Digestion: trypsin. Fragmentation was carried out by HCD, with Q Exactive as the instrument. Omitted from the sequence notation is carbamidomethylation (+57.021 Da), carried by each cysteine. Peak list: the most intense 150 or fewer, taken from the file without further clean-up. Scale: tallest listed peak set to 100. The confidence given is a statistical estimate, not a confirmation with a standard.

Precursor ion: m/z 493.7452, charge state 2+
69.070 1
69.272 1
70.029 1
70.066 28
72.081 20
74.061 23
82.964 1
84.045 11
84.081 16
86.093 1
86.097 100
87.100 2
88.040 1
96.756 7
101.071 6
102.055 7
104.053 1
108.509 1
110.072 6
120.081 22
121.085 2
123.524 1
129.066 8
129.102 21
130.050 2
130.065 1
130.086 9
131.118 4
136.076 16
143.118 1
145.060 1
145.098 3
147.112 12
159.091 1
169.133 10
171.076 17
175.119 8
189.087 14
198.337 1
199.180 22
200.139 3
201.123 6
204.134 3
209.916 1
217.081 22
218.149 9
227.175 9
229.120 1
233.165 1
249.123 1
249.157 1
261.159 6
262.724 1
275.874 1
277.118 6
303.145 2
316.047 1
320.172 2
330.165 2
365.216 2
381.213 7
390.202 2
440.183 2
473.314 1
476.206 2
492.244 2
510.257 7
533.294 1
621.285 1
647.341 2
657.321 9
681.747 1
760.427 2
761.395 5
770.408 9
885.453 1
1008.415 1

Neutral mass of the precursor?
985.476 Da, obtained as 2 × (m/z − 1.00728).

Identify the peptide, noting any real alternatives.
TDLFEYAK
Confidence: 99%

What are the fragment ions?
imm(L/I): 86.10
a1: 74.06
imm(F): 120.08
b2: 217.08
y1-H2O: 129.10
imm(K-NH3): 84.08
imm(Y): 136.08
a2: 189.09
y1: 147.11
imm(E-H2O): 84.05
y5: 657.32
y2: 218.15
y1-NH3: 130.09
y6: 770.41
y4: 510.26
imm(E): 102.06
y3: 381.21
y2-NH3: 201.12
int LF: 261.16
int FE: 277.12
y2-H2O: 200.14
imm(L/I) 13C: 87.10
int FEY: 440.18
int LFE: 390.20
b3: 330.17
y4-H2O: 492.24
imm(F) 13C: 121.09
int FE-CO: 249.12
int LF-CO: 233.17
int DL: 229.12
imm(D): 88.04

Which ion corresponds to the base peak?
It is imm(L/I) at m/z 86.097: the immonium ion of leucine or isoleucine.

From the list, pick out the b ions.
b2 and b3.

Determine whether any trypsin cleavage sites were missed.
Missed cleavages: none.

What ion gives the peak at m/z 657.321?
The peak at m/z 657.321 is the ion y5, which here means the last 5 residues (FEYAK), charge 1+.